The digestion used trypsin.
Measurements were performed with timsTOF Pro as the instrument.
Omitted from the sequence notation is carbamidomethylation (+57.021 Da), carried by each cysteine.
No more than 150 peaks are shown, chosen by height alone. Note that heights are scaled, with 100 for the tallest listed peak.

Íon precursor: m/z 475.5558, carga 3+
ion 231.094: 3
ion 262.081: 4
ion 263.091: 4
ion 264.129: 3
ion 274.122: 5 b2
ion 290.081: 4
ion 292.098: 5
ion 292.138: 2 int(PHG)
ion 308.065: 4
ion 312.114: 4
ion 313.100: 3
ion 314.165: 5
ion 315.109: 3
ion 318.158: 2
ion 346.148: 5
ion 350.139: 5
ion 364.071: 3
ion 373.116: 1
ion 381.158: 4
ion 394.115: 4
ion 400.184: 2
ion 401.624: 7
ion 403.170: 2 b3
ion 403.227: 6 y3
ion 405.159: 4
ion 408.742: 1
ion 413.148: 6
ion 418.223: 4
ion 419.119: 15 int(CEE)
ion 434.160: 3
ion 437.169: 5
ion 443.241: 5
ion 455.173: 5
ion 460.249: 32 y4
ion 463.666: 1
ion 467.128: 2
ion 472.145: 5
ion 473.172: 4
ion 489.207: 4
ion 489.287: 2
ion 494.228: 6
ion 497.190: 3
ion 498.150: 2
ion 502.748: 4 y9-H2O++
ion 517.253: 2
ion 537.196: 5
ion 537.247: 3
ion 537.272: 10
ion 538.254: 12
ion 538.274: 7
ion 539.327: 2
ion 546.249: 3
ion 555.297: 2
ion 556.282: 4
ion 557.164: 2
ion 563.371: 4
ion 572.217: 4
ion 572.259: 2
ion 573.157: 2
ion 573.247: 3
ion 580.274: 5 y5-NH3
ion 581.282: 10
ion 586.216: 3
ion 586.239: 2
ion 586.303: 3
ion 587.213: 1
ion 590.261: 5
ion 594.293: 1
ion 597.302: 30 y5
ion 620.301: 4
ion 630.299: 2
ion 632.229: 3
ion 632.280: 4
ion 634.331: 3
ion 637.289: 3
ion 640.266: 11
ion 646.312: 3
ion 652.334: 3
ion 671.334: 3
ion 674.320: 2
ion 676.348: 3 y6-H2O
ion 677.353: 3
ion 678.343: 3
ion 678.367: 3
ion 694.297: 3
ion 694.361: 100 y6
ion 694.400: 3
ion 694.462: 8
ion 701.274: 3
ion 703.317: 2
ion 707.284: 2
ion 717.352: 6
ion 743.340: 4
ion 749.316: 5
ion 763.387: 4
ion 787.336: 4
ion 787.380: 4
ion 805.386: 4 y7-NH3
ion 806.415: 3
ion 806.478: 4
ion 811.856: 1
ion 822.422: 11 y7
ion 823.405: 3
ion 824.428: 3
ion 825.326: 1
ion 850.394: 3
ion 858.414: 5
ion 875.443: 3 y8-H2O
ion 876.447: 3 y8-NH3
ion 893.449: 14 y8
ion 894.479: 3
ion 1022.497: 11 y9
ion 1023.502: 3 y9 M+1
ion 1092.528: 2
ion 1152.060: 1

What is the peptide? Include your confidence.
LCEEAQPHGIDR
P(correct): 99%
Alternative assignments: none close

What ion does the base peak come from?
m/z 694.361: y6, the last 6 residues (PHGIDR), charge 1+.

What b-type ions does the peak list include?
b2 and b3.

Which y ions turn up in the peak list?
y3, y4, y5, y6, y7, y8 and y9.